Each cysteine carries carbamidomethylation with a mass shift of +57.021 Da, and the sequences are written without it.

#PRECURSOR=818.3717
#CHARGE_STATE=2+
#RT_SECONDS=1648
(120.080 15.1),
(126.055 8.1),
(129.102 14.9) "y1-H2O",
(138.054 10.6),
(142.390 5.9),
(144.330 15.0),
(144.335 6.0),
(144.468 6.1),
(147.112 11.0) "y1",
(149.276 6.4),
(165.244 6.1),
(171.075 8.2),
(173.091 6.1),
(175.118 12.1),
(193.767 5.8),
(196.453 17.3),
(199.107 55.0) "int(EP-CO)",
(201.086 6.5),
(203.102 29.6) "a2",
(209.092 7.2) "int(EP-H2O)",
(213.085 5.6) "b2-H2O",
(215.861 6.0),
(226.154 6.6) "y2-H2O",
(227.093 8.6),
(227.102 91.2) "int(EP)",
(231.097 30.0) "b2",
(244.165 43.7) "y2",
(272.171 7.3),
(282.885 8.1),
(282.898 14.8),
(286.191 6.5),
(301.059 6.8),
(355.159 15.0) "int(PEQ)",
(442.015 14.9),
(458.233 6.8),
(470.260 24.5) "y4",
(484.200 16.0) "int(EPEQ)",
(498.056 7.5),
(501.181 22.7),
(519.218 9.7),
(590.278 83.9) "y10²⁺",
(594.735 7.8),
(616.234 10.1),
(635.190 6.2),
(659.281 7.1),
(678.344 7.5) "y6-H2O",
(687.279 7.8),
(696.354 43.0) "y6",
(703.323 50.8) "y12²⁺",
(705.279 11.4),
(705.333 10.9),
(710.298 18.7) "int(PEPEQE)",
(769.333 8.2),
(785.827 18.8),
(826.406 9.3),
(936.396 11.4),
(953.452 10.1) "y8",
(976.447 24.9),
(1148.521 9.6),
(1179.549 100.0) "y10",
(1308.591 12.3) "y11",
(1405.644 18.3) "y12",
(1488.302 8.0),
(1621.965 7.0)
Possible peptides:
1. TEPEPEQEPEPEPK, very strong, 99%
PTMs: none | Molecular formula: C70H106N16O29 | Mass error: -1.4 ppm | Organism: Sparus aurata | Precursor neutral mass: 1634.729 Da

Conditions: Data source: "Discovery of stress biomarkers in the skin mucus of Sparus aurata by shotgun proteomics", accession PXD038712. The sample was obtained from Sparus aurata. Protease for the digest: trypsin. Note that the instrument was Q Exactive.